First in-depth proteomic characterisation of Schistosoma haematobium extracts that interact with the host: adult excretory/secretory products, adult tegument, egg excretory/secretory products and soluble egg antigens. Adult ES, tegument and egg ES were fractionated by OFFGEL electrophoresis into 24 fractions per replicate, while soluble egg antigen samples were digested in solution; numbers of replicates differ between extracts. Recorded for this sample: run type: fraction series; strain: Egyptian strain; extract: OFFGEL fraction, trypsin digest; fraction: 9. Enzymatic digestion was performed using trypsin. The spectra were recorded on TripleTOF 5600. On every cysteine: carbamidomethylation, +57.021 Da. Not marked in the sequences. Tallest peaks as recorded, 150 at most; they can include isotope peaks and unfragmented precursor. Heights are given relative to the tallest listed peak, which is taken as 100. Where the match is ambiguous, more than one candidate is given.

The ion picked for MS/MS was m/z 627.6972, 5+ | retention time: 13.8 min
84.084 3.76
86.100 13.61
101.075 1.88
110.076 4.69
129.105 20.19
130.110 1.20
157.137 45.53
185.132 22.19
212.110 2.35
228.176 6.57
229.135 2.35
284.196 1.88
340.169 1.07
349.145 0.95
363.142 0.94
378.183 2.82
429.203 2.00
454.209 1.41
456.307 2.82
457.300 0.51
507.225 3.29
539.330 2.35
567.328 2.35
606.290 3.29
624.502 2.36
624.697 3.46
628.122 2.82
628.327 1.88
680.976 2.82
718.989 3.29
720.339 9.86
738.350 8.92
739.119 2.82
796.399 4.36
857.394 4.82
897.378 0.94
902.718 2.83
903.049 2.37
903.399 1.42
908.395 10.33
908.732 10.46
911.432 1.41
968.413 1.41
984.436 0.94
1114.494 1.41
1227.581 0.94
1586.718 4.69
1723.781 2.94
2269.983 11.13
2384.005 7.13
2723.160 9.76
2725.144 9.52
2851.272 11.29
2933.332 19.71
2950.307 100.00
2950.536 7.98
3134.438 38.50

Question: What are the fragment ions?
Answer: 378.183 is y3 +CAK, 507.225 is y4 +E, 606.290 is y5 +V, 720.339 is y6 +N, 857.394 is y7 +H, 429.203 is y7^2+, 1114.494 is y9 +EQ, 1227.581 is y10 +L, 1586.718 is y14, 1723.781 is y15 +H, 718.989 is y19^3+, 2269.983 is y20 +D, 2384.005 is y21 +N, 2723.160 is y24 +PNQ, 908.395 is y24^3+, 2851.272 is y25 +K, 2950.307 is y26 +V, 284.196 is b3 +AIV, 968.413 is y8-NH3, 2933.332 is y26-NH3, 3134.438 is parent, 908.732 is y24^3+ iso1

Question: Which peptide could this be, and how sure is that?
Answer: AIVKPNQNDDTSQHSSGQLEQHNVECAK [99%]

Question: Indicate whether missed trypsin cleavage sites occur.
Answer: Count: 0.

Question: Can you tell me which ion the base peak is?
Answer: The ion y26 gives the peak at m/z 2950.307; it corresponds to the last 26 residues (VKPNQNDDTSQHSSGQLEQHNVECAK), charge 1+.

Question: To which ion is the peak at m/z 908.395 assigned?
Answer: For m/z 908.395, the assignment is y24^3+: the last 24 residues (PNQNDDTSQHSSGQLEQHNVECAK), charge 3+.

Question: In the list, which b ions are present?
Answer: b3.